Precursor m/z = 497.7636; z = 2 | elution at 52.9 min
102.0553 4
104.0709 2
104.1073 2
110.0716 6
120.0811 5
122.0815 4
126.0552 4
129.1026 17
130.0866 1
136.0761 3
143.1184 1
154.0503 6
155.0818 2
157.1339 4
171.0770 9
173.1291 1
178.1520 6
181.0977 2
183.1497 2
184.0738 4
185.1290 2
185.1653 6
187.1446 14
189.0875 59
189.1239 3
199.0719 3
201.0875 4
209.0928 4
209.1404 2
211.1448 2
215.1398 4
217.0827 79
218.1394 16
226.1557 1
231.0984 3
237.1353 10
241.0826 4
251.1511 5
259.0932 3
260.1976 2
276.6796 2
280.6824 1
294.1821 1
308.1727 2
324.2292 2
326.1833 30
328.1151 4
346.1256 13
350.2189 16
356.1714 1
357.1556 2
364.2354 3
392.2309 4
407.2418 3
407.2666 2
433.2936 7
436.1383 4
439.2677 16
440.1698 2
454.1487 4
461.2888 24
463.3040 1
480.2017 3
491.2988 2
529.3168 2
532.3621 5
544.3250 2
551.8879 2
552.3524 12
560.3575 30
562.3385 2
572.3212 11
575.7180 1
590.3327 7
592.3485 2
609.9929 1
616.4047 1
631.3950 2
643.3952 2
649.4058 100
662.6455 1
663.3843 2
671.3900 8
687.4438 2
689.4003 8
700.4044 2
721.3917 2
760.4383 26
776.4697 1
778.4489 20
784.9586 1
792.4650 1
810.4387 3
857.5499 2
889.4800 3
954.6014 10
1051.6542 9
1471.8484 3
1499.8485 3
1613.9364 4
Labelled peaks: imm E 102.0553, imm H 110.0716, internal-PL-CO 183.1497, a2 189.0875, y2 189.1239, b2-H2O 199.0719, internal-HV-CO 209.1404, internal-PL 211.1448, b2 217.0827, internal-EE-CO 231.0984, internal-HV 237.1353, internal-EE-H2O 241.0826, internal-LH 251.1511, internal-EE 259.0932, y5^2 276.6796, y3-H2O 308.1727, internal-PLL 324.2292, y3 326.1833, b3-H2O 328.1151, b3 346.1256, internal-LHV 350.2189, internal-LLH 364.2354, y4 439.2677, internal-PLLH 461.2888, internal-LLHV 463.3040, y5 552.3524, internal-PLLHV 560.3575, y6 649.4058, y7-H2O 760.4383, y7 778.4489, y8-H2O 889.4800
Match: SEEPLLHVA (prob. 0.99)
PTMs: none; Calculated mass: 993.5131 Da; Mass error: -0.5 ppm; Explained intensity: 65%; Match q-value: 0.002; Source protein: 3'-5' exoribonuclease HELZ2 (HELZ2, Q9BYK8); Location: 436-444; Organism: Homo sapiens; Precursor neutral mass: 993.513 Da; Residues the ladder does not order: S1-E2, V8-A9

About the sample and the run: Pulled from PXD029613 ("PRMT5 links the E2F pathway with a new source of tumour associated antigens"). The sample was prepared from Homo sapiens. Sample details: strain: HCT116; material: colon cancer cells. Take into account that no protease digestion was applied to these peptides. MS instrument: Orbitrap Fusion Lumos.